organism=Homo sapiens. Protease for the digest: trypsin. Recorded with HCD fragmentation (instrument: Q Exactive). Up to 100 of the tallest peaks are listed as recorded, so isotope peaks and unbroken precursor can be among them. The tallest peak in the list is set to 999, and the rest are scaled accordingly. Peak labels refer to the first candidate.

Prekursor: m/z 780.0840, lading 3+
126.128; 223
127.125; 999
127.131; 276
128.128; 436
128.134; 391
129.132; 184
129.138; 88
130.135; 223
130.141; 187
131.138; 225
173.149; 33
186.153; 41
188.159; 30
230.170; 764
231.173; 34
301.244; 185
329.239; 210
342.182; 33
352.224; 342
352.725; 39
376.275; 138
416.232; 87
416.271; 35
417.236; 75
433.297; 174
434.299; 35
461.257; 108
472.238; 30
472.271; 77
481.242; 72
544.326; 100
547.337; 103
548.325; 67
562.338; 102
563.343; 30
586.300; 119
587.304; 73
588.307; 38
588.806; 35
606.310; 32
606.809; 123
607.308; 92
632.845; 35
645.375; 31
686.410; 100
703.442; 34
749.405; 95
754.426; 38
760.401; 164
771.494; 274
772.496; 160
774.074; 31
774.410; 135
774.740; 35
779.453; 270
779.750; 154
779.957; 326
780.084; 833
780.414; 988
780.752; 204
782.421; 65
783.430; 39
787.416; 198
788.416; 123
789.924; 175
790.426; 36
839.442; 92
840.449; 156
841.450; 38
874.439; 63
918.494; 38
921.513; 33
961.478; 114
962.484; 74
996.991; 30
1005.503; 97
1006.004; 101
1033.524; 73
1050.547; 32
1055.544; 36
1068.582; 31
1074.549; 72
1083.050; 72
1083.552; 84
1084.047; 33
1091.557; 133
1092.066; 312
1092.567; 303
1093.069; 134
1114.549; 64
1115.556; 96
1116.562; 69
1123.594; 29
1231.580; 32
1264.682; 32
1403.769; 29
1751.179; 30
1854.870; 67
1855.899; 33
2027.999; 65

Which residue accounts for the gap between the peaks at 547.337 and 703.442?
The observed gap, 156.105, agrees with the residue mass of arginine (R), 156.101.

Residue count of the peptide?
Residue count: 16.

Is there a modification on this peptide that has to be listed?
Yes, namely a TMT 6/10/11-plex tag on the N-terminus, dioxidation on W12 and a TMT 6/10/11-plex tag on K16.

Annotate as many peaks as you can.
mz,ion
126.128,reporter ion
127.125,reporter ion
127.131,reporter ion
128.128,reporter ion
128.134,reporter ion
129.132,reporter ion
129.138,reporter ion
130.135,reporter ion
130.141,reporter ion
131.138,reporter ion
230.170,cleaved tag
231.173,cleaved tag M+1
301.244,a1
329.239,b1
352.224,y4++
352.725,y4++ M+1
376.275,y1
416.271,b2
433.297,y2
434.299,y2 M+1
461.257,y5++
544.326,b3
547.337,y3
632.845,y8++
645.375,b4
686.410,y4-NH3
703.442,y4
760.401,b5
774.074,precursor-H2O+++
774.410,precursor-NH3+++
774.740,precursor-NH3+++ M+1
780.084,precursor+++
780.414,precursor+++ M+1
780.752,precursor+++ M+2
789.924,y11++
790.426,y11++ M+1
874.439,b6
921.513,y5
961.478,b7
962.484,b7 M+1
996.991,y15-NH3++
1005.503,y15++
1006.004,y15++ M+1
1033.524,y6-NH3
1050.547,y6
1074.549,b8
1264.682,y8

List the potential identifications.
1. [TMT6plex]-VSQTDNSITLEW[Dioxidation]RNGK[TMT6plex], probability 90%

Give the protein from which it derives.
Tenascin (TNC, P24821), residues 902 to 917.